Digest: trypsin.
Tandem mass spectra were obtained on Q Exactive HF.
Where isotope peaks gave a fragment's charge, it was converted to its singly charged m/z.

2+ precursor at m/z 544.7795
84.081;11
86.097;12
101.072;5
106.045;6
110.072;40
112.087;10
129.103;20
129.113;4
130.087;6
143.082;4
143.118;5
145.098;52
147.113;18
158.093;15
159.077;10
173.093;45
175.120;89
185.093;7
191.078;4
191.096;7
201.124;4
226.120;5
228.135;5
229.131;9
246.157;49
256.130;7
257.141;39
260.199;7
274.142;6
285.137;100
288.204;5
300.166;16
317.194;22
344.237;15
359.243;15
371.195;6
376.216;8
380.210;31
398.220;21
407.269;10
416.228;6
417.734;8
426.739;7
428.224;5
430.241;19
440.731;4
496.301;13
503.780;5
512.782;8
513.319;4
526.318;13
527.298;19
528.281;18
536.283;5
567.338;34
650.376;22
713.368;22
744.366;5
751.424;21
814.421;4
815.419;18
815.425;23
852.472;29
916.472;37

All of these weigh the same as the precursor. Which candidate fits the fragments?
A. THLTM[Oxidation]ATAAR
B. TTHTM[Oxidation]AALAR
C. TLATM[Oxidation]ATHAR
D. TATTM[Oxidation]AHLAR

Option D: TATTM[Oxidation]AHLAR.

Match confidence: almost certain, 99%
Peak assignments:
ion	m/z
y1	175.120
a2	145.098
y2	246.157
b2	173.093
Imm-H	110.072
y8	916.472
y5	567.338
y8-CH4SO	852.472
y6-CH4SO	650.376
y7-CH4SO	751.424
y7	815.419
y3	359.243
y1-NH3	158.093
y4	496.301
Imm-L/I	86.097
Imm-R-NH3	112.087
y2-NH3	229.131
precursor-CH4SO^2	512.782
b3-H2O	256.130
b3	274.142
Imm-R	129.113